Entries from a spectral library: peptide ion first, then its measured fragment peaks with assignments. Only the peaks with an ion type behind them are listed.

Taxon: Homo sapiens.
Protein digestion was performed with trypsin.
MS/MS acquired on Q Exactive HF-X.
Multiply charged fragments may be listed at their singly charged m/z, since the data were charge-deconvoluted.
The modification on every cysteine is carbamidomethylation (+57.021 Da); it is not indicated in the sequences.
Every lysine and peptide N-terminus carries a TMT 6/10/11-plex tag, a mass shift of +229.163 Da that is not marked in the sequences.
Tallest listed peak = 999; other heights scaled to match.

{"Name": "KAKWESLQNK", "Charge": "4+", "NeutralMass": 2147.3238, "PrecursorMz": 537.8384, "ms2": {"101.071": [104, "imm. Q"],"102.055": [123, "imm. E"],"230.171": [999, "intact tag"],"376.277": [191, "y1"],"490.320": [161, "y2"],"601.352": [103, "y3-NH3"],"618.380": [108, "y3"],"987.730": [47, "a3"],"1015.727": [55, "b3"],"1302.854": [126, "a5"],"1330.849": [323, "b5"],"1389.885": [179, "a6"],"1417.880": [295, "b6"],"1502.971": [172, "a7"],"1530.968": [59, "b7"]}}
Assignment confidence: 98%

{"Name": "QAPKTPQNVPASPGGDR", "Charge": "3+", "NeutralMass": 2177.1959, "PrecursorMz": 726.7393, "ms2": {"101.071": [137, "imm. Q"],"175.119": [558, "y1"],"230.171": [617, "intact tag"],"273.120": [64, "y2-NH3"],"327.131": [93, "int(PGGD)"],"330.235": [137, "a1"],"340.162": [65, "int(PQN)"],"358.230": [451, "b1"],"401.272": [84, "a2"],"419.707": [97, "y9-NH3^2+"],"429.267": [309, "b2"],"484.216": [133, "y5-NH3"],"492.817": [150, "b5^2+"],"501.243": [147, "y5"],"588.276": [81, "y6"],"659.314": [78, "y7"],"756.366": [979, "y8"],"855.435": [81, "y9"],"883.579": [210, "b4"],"1181.745": [108, "a7"],"1194.590": [312, "y12"],"1209.740": [263, "b7"],"1295.788": [200, "a8"],"1323.782": [999, "b8"],"1394.855": [299, "a9"],"1422.852": [412, "b9"],"1749.951": [250, "y15"]}}
Assignment confidence: 99%

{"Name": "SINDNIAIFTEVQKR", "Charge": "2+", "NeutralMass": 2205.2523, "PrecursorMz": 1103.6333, "ms2": {"175.119": [223, "y1"],"230.171": [735, "intact tag"],"289.208": [132, "a1"],"317.203": [477, "b1"],"402.292": [144, "a2"],"412.278": [28, "b2-H2O"],"430.287": [186, "b2"],"532.378": [45, "y2"],"544.331": [106, "b3"],"643.411": [37, "y3-NH3"],"659.358": [551, "b4"],"660.434": [40, "y3"],"742.479": [41, "y4-NH3"],"759.506": [138, "y4"],"773.401": [307, "b5"],"858.491": [104, "a6"],"886.486": [177, "b6"],"888.549": [34, "y5"],"957.523": [225, "b7"],"989.602": [29, "y6"],"990.601": [36, "y6 iso1"],"1070.608": [92, "b8"],"1119.639": [50, "y7-NH3"],"1136.666": [183, "y7"],"1217.673": [36, "b9"],"1249.750": [107, "y8"],"1303.761": [52, "y9-NH3"],"1320.787": [231, "y9"],"1433.871": [73, "y10"],"1530.890": [49, "y11-NH3"],"1547.916": [318, "y11"],"1662.942": [48, "y12"],"1776.985": [77, "y13"],"2206.268": [999, "parent"]}}
Assignment confidence: 99%